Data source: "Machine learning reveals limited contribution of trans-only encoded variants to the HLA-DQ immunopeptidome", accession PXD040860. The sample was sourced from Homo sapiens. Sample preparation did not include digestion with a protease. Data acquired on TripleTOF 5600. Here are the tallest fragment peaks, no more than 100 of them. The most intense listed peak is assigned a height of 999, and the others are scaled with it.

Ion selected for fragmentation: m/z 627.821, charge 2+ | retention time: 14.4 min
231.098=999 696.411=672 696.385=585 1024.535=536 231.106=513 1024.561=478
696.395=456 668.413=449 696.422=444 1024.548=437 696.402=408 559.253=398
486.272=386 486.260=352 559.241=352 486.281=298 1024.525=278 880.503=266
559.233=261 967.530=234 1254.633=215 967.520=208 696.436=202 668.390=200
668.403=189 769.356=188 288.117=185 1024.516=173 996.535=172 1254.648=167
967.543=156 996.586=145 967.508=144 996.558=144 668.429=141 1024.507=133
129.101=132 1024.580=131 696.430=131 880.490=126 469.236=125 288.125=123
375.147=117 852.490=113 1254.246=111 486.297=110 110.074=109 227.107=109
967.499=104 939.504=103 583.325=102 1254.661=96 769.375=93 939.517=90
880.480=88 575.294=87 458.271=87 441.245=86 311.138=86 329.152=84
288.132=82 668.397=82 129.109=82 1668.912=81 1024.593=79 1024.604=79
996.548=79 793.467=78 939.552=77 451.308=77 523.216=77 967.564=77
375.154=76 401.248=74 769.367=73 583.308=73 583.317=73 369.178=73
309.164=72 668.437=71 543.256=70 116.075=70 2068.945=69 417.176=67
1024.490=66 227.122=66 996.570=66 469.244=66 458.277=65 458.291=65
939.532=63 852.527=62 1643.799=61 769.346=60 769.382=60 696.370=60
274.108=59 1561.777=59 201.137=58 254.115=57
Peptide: RSLEPLPSSGPD (secure, 99%)
Modifications: none
Formula: C53H87N15O20
Calculated monoisotopic mass: 1253.6252 Da
Backbone bonds with an ion: 7 of 11
Protein match: Sorting and assembly machinery component 50 homolog (SAMM50, Q9Y512)
Precursor neutral mass: 1253.627 Da
Residues whose order the peaks leave open: R1-E4, P11-D12
Peak annotations: y2 231.098 | a6 668.413 | b10 1024.548 | b6 696.402 | b4 486.272 | y6 559.233 | precursor 1254.633 | b9 967.520 | y3 288.117 | b8 880.490 | a8 852.490 | y8 769.375 | a4 458.271 | a10 996.548 | b7 793.467 | y4 375.154 | b5 583.317 | b4-NH3 469.244 | a9 939.532